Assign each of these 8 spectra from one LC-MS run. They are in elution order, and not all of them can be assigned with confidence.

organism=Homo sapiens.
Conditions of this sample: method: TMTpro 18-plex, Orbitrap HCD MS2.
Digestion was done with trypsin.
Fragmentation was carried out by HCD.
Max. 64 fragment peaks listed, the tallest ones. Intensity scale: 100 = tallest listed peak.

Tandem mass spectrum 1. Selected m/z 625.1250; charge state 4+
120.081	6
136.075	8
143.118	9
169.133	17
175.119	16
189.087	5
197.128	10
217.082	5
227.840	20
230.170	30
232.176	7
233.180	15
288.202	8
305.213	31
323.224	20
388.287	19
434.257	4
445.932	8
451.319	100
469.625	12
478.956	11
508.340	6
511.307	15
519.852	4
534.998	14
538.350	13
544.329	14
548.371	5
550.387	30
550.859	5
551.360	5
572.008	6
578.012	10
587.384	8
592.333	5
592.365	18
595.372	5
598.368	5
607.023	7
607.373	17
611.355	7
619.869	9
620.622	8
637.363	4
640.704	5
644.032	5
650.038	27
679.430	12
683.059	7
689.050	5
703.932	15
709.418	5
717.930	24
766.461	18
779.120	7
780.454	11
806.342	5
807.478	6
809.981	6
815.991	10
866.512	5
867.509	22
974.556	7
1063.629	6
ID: (+304.21)-RDETK(+304.21)PVPVTSEVK(+304.21)
Posterior probability: 99%
Could also be: none
Error: -1.0 ppm
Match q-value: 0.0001
Organism: Homo sapiens
Order not shown by the fragments: R1-E3, T4-K5
Peaks accounted for:
mz,ion
169.133,PV-CO internal
189.087,TS internal
197.128,PV internal
217.082,SE internal
305.213,cleaved tag
434.257,y5^2
445.932,b6^3
451.319,y1
478.956,b7^3
511.307,b8^3
544.329,b9^3
550.387,y2
578.012,b10^3
598.368,y11^3
607.023,b11^3
611.355,b5-NH3^2
619.869,b5^2
620.622,parent-H2O^4
650.038,b12^3
679.430,y3
683.059,b13^3
709.418,b7-NH3^2
717.930,b7^2
766.461,y4
807.478,b9-NH3^2
815.991,b9^2
866.512,b10^2
867.509,y5
974.556,b12^2
1063.629,y7

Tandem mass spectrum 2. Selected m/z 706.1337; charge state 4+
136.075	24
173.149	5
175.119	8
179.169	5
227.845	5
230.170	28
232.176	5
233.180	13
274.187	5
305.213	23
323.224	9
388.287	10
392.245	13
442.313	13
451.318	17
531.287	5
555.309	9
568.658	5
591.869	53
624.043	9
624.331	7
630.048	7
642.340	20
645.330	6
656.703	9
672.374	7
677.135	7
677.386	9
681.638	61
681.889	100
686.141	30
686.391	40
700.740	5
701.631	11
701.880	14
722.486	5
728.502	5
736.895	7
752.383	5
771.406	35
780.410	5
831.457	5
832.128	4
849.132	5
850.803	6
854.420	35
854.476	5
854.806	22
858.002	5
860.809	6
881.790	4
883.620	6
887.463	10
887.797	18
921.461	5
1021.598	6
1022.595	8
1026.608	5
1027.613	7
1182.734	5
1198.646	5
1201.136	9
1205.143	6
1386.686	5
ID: (+304.21)-SYSPDGK(+304.21)ES(+79.97)PSDK(+304.21)K(+304.21)
Posterior probability: 99%
Could also be: none
Error: +0.1 ppm
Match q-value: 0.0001
Organism: Homo sapiens
Order not shown by the fragments: P4-D5, G6-K7, P10-D12
Peaks accounted for:
mz,ion
136.075,imm(Y)
305.213,cleaved tag
392.245,b1
442.313,y2^2
451.318,y1
555.309,b2
591.869,y5^2
624.331,b3-H2O
642.340,b3
656.703,y9^3
672.374,b7^2
681.638,parent-H3PO4^4
681.889,parent-H3PO4^4 isotope
701.631,parent-H2O^4
701.880,parent-NH3^4
736.895,b8^2
771.406,b9-H3PO4^2
831.457,PDGK(+304.21)E internal
854.420,b5
883.620,y2
1182.734,y5

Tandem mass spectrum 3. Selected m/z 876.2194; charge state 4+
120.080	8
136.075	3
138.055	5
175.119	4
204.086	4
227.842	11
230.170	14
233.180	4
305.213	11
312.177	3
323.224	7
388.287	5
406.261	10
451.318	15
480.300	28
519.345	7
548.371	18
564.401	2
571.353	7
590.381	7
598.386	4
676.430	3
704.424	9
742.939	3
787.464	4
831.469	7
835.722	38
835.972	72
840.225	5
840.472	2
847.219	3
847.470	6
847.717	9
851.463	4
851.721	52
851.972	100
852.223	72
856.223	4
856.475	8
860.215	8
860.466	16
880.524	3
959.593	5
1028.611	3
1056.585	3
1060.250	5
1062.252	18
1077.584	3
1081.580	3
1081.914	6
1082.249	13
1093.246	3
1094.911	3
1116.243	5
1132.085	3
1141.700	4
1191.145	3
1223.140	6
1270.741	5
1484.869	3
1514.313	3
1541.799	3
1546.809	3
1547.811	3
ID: (+304.21)-TIANM(+15.99)FGSSEK(+304.21)ETIELS(+79.97)PTGRPK(+304.21)
Posterior probability: 99%
Could also be: none
Error: +2.2 ppm
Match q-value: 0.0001
Organism: Homo sapiens
Order not shown by the fragments: F6-E15, L16-S17, P18-R21
Peaks accounted for:
mz,ion
120.080,imm(F)
305.213,cleaved tag
406.261,b1
451.318,y1
480.300,y6^2
519.345,b2
548.371,y2
571.353,y8-H3PO4^2
590.381,b3
676.430,a4
704.424,b4
742.939,y11-H3PO4^2
787.464,b5-CH4SO
851.463,b5
851.721,parent-H3PO4^4
851.972,parent-H3PO4^4 isotope
852.223,parent-H3PO4^4 2nd isotope
860.215,parent-CH4SO^4
860.466,parent-CH4SO^4 isotope
959.593,y6
1028.611,y7-H3PO4
1132.085,b15^2
1141.700,y8-H3PO4
1223.140,b17-H3PO4^2
1270.741,y9-H3PO4
1484.869,y11-H3PO4

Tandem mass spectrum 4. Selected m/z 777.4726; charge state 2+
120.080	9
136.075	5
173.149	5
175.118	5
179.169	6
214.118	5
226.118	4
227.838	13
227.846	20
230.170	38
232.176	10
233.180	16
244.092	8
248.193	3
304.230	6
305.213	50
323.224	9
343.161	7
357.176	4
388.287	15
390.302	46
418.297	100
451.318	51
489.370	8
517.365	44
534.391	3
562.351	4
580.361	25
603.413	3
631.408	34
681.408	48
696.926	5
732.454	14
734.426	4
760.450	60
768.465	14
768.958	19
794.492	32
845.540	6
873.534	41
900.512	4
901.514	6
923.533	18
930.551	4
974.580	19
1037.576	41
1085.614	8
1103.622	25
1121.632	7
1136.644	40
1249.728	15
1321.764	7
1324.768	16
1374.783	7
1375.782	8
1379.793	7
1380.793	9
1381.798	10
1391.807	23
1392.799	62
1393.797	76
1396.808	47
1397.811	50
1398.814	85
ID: (+304.21)-LVNELTEK(+304.21)
Posterior probability: 99%
Could also be: none
Error: -1.0 ppm
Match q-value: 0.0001
Organism: Homo sapiens
Order not shown by the fragments: none
Peaks accounted for:
mz,ion
214.118,VN internal
244.092,NE internal
305.213,cleaved tag
343.161,VNE internal
357.176,NEL internal
390.302,a1
418.297,b1
451.318,y1
489.370,a2
517.365,b2
562.351,y2-H2O
580.361,y2
603.413,a3
631.408,b3
681.408,y3
732.454,a4
760.450,b4
768.465,parent-H2O^2
768.958,parent-NH3^2
794.492,y4
845.540,a5
873.534,b5
923.533,y5
974.580,b6
1037.576,y6
1085.614,b7-H2O
1103.622,b7
1136.644,y7

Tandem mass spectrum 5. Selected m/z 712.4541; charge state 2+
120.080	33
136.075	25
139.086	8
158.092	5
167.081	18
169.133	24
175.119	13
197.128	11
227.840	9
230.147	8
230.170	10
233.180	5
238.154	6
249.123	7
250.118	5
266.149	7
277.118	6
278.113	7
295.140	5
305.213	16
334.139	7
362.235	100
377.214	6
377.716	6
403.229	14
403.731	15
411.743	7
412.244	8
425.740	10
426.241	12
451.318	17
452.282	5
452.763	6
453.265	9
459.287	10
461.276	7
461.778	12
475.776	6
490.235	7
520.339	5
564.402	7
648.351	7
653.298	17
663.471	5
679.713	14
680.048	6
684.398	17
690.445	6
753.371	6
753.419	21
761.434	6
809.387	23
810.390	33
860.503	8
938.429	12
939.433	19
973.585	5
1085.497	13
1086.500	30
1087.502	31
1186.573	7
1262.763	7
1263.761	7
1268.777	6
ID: (+304.21)-VDEIVLK(+304.21)
Posterior probability: 80%
Could also be: (+304.21)-DLLDVLK(+304.21) 10%
Different peptides fit this precursor.
Peaks accounted for, taking the likeliest candidate:
mz,ion
305.213,cleaved tag
451.318,y1
564.402,y2
648.351,b3
663.471,y3
761.434,b4
860.503,b5
973.585,b6

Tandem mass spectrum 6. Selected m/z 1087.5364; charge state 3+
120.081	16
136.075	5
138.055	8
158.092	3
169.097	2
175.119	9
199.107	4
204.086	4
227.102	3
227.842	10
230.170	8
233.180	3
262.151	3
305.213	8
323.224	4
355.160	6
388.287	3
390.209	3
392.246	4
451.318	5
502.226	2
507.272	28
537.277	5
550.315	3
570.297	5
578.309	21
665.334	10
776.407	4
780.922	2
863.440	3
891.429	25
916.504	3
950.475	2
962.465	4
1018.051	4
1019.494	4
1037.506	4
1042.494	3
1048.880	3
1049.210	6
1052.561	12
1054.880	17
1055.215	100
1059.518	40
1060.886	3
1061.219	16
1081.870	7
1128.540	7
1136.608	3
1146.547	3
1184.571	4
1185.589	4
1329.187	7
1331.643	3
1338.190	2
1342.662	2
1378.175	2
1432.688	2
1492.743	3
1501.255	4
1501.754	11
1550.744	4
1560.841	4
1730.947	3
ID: (+304.21)-SDAPTSSSFFTGLK(+304.21)S(+79.97)PAPEQFQSR
Posterior probability: 90%
Could also be: none
Error: -5.3 ppm
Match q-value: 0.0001
Organism: Homo sapiens
Order not shown by the fragments: P4-T5, G12-K14, P18-E19
Peaks accounted for:
mz,ion
120.081,imm(F)
158.092,y1-NH3
169.097,AP internal
175.119,y1
199.107,PT internal
227.102,PE internal
262.151,y2
305.213,cleaved tag
355.160,PEQ internal
390.209,y3
392.246,b1
502.226,PEQF internal
507.272,b2
537.277,y4
550.315,a3
578.309,b3
665.334,y5
776.407,b5
780.922,y11-H3PO4^2
863.440,b6
891.429,y7
916.504,y14-H3PO4^2
950.475,b7
962.465,y8
1018.051,b14^2
1019.494,b8-H2O
1037.506,b8
1042.494,y9-NH3
1052.561,b15-H3PO4^2
1054.880,parent-H3PO4^3
1059.518,y9
1081.870,parent-NH3^3
1128.540,y10-H3PO4
1136.608,b17-H3PO4^2
1184.571,b9
1185.589,b17^2
1331.643,b10
1432.688,b11
1560.841,y11-H3PO4
1730.947,y13-H3PO4

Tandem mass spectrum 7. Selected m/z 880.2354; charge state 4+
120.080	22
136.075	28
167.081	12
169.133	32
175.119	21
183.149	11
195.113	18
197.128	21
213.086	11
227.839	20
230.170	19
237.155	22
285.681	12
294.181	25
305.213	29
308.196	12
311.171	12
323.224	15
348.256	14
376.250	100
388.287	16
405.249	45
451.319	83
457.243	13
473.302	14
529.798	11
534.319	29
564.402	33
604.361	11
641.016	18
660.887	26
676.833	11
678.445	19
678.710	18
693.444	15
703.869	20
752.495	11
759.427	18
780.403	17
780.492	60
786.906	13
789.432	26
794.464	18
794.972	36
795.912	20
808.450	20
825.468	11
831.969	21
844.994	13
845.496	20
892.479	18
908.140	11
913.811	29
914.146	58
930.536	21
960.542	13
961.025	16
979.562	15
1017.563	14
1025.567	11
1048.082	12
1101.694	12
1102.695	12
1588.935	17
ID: (+304.21)-APPPLPPVYSM(+15.99)ETETPTAEDIQLLK(+304.21)R
Posterior probability: 60%
Could also be: none
Peaks accounted for:
mz,ion
136.075,imm(Y)
175.119,y1
305.213,cleaved tag
348.256,a1
376.250,b1
473.302,b2
752.495,a5
780.492,b5
794.464,y11^2
844.994,y12^2
845.496,y12^2 isotope

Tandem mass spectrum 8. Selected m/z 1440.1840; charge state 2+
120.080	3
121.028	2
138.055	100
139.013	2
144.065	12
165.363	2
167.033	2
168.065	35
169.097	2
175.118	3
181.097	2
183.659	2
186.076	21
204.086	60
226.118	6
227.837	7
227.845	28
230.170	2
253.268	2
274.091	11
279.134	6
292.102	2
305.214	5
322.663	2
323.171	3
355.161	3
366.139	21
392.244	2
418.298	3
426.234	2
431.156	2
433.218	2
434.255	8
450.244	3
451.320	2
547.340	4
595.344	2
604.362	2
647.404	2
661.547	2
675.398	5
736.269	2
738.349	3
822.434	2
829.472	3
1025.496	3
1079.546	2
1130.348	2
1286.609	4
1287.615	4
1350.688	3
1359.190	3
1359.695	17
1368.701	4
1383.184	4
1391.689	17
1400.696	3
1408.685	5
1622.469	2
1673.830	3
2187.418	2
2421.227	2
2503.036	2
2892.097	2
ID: (+304.21)-ELGAM(+15.99)AFS(+79.97)TTAINFSTVNSSAGFR
Posterior probability: 50%
Could also be: (+304.21)-ELGAM(+15.99)AFST(+79.97)TAINFSTVNSSAGFR 20%; (+304.21)-ELGAM(+15.99)AFSTT(+79.97)AINFSTVNSSAGFR 20%
Positional isomers that this scan does not fully resolve.
Organism: Homo sapiens
Peaks accounted for, taking the likeliest candidate:
mz,ion
120.080,imm(F)
175.118,y1
305.214,cleaved tag
433.218,y4-NH3
434.255,b1
450.244,y4
547.340,b2
604.362,b3
647.404,a4
675.398,b4
738.349,y7
822.434,b5
829.472,b6-CH4SO
1025.496,y10
1286.609,y12
1287.615,y12 isotope